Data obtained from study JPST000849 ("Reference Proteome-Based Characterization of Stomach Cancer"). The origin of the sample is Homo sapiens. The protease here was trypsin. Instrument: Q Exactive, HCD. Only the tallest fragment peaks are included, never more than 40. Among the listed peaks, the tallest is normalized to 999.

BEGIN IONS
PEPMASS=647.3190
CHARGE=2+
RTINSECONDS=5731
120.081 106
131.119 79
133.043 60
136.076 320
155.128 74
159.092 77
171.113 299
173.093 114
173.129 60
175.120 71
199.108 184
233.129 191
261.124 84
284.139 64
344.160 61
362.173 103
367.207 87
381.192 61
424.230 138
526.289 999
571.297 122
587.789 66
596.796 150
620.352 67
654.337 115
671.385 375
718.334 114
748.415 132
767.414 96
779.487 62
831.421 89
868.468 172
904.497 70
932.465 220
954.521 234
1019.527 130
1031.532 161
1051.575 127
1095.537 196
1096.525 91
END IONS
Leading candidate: TPYTIM[Oxidation]FGPDK[Label:13C(6)15N(2)] (confidence 99%)
Mods: oxidation on M6 and a heavy SILAC label on K11; Calculated monoisotopic mass: 1292.6202 Da; Error: +2.5 ppm; Cleavages seen: 9 of 10; Protein: Calnexin (CANX, P27824); Position in protein: 183-193; Order not fixed by the main ion series: P9-D10
Ion assignments:
- 155.128: y1
- 367.207: y3
- 424.230: y4
- 571.297: y5
- 718.334: y6
- 831.421: y7
- 932.465: y8
- 1095.537: y9
- 596.796: y10++
- 199.108: b2
- 362.173: b3
- 654.337: y6-CH4SO
- 868.468: y8-CH4SO
- 1031.532: y9-CH4SO
- 587.789: y10-H2O++
- 344.160: b3-H2O
- 171.113: a2
- 120.081: Imm-F
- 136.076: Imm-Y